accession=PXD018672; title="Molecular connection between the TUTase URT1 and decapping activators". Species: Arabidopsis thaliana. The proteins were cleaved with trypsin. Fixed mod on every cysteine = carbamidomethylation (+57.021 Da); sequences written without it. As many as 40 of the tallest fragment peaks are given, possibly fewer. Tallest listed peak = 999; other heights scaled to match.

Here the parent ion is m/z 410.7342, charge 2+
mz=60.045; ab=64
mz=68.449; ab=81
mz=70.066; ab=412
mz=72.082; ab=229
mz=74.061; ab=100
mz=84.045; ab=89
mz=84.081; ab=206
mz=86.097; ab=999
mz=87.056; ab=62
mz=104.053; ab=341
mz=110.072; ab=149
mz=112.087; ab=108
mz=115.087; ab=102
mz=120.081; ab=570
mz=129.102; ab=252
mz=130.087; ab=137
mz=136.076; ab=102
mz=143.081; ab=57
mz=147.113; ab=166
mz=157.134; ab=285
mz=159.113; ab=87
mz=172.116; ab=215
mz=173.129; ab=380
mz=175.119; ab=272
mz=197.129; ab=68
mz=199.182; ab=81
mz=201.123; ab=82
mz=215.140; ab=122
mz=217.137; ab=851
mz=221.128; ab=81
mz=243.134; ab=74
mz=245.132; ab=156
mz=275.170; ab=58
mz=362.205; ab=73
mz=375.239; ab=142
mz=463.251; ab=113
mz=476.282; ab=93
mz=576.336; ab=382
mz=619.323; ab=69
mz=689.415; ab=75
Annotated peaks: 147.11: y1 +K | 275.17: y3 +GA | 362.21: y4 +S | 463.25: y5 +T | 576.34: y6 +L | 689.42: y7 +I | 245.13: b2 +MI | 129.10: y1-H2O | 130.09: y1-NH3 | 201.12: y2-NH3 | 217.14: a2 | 197.13: internal-LT-H2O | 215.14: internal-LT | 60.05: imm. S | 74.06: imm. T | 84.08: imm. K-NH3 | 86.10: imm. L/I | 104.05: imm. M
Best hit: MILTSGAK (confidence 0.99)
Elemental formula: C35H65N9O11S; Calculated monoisotopic mass: 819.4524 Da; Share of listed intensity explained: 53%